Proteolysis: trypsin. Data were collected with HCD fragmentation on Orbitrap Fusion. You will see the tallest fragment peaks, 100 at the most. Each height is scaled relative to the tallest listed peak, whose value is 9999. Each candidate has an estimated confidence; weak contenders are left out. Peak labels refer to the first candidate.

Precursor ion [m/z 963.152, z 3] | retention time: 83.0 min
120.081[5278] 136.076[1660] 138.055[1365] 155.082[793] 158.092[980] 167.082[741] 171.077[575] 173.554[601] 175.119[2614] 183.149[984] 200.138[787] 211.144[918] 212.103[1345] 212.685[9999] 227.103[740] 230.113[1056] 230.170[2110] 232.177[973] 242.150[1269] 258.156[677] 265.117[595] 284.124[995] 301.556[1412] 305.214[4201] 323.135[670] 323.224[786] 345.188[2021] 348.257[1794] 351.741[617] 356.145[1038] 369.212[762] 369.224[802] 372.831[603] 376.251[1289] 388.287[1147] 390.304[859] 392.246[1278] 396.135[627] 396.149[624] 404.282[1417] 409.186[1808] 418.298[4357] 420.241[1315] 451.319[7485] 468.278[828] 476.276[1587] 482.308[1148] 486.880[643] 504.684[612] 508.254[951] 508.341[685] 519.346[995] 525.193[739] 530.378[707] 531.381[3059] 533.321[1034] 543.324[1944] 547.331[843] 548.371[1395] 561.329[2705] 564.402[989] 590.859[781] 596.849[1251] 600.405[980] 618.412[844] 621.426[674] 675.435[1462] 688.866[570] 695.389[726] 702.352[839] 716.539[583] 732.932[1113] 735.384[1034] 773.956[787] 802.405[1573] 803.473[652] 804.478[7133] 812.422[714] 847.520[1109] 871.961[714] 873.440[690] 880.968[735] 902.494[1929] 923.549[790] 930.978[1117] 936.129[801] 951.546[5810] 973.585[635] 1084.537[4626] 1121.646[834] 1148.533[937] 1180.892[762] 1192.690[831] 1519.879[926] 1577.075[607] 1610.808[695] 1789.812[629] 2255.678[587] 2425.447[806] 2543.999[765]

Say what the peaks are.
y(1)+ +R = 175.119, y(3)+ +SM(ox) = 409.186, y(4)+ +V = 508.254, y(11)+ = 1148.533, b(1)+ +(tmtpro)-L = 418.298, b(2)+ +I = 531.381, b(3)+ +S = 618.412, b(4)+ +G = 675.435, b(5)+ +E = 804.478, b(6)+ +F = 951.546, b(8)+ +IG = 1121.646, b(9)+ +A = 1192.690, y(1)-NH3+ = 158.092, y(2)-CH4SO+ = 258.156, y(3)-CH4SO+ = 345.188, y(5)-CH4SO+ = 543.324, y(8)-CH4SO+ = 802.405, y(9)-CH4SO+ = 873.440, y(11)-CH4SO+ = 1084.537, b(3)-H2O+ = 600.405, a(1)+ = 390.304, a(6)+ = 923.549, int(IGA) = 242.150, imm(F) = 120.081, tag ion = 305.214

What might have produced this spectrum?
- (tmtpro)-LISGEFIGALAM(ox)SEPNAGSDVVSM(ox)R | 99%

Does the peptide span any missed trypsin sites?
None.

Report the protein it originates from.
Isovaleryl-CoA dehydrogenase, mitochondrial (Ivd, P12007), residues 154 to 178.

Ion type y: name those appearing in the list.
y1, y3, y4 and y11.

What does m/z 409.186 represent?
The peak at m/z 409.186 is the ion y(3)+, which here means the last 3 residues (SMR), charge 1+.